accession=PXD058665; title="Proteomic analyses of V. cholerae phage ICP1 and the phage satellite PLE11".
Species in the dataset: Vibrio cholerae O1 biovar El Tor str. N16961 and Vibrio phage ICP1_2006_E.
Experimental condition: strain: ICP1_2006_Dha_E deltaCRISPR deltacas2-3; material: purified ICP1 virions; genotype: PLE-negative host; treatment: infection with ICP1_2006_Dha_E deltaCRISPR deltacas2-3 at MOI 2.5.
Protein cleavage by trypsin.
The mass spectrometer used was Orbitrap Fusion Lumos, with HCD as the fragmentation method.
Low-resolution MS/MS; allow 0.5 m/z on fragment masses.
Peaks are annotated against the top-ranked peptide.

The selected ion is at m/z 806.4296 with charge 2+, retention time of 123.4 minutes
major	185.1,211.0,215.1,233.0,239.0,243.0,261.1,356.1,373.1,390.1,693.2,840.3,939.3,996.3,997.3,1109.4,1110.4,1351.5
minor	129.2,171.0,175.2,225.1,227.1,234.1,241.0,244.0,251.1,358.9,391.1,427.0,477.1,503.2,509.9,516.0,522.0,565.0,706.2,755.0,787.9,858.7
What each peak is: 175.2 -> y(1) +R, 477.1 -> y(4) +SNT, 693.2 -> y(6) +SE, 840.3 -> y(7) +F, 939.3 -> y(8) +V, 996.3 -> y(9) +G, 1109.4 -> y(10) +L, 1351.5 -> y(12) +EL, 261.1 -> b(2) +FL, 503.2 -> b(4) +EL, 243.0 -> b(2)-18, 233.0 -> a(2), 373.1 -> y(3)-17 or b(3)-17, 390.1 -> y(3) or b(3), 997.3 -> y(9) M+1, 1110.4 -> y(10) M+1
Top hit: FLELLGVFSESNTR
How sure: 98%
Elemental formula: C73H114N18O23; Theoretical neutral mass: 1610.8304 Da; From protein: Putative major head protein (ORF122, F1D1E5); Protein positions: 25-38; Neutral mass: 1610.845 Da; Termini: one end was not made by the enzyme; Order not shown by the fragments: F1-L2, E3-L4, S9-E10, S11-T13